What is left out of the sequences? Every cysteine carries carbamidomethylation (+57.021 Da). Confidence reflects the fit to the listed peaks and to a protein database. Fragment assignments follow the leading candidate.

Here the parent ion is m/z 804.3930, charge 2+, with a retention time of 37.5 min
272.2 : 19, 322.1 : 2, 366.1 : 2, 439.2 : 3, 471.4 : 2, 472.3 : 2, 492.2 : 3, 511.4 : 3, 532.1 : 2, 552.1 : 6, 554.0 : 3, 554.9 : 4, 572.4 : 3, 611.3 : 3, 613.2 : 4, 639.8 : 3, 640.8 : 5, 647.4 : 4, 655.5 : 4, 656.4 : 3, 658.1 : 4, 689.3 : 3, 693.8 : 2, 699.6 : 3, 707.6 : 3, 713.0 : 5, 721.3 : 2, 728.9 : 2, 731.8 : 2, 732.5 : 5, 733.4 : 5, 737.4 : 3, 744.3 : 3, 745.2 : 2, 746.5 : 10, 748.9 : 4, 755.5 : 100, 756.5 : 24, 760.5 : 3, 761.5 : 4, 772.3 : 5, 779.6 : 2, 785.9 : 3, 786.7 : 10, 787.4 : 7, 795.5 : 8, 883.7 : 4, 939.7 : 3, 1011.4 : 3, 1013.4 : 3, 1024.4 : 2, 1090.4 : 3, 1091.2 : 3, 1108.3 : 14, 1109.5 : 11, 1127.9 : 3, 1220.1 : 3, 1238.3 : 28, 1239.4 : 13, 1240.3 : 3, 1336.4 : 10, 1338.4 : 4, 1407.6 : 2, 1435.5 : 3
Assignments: 272.2 is y2, 1011.4 is y8, 1108.3 is y9, 554.9 is y9^2+, 611.3 is y10^2+, 639.8 is y11^2+, 1407.6 is y12, 1024.4 is b10, 1336.4 is b12, 1090.4 is y9-H2O, 755.5 is prec-H3PO4^2+, 1109.5 is y9 isotope
Shortlist: {"ISEGLPTPTKMT[Phospho]PR": "favoured, 70%", "ISEGLPT[Phospho]PTKMTPR": "outside chance, 25%"}
The fragments leave the site open.
Source protein: Retinoblastoma-associated protein (Rb1, P13405) | Protein positions: 808-821 | Organism: Mus musculus | Neutral mass: 1606.771 Da

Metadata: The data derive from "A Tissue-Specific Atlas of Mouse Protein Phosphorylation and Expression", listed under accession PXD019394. Species of origin: Mus musculus. Tissue protein extracts separated by SDS-PAGE (65 µg), gel slices digested in-gel with trypsin; phosphopeptides enriched by SCX fractionation and IMAC; LC-MS/MS on LTQ-Velos-Orbitrap. Sample details: run type: fraction series; material: testis; extract: phosphopeptides, SCX-IMAC enrichment; fraction: 8. The peptides come from proteins digested with trypsin. Fragmentation mode: CID. The fragment scans are low resolution (about ±0.5 m/z).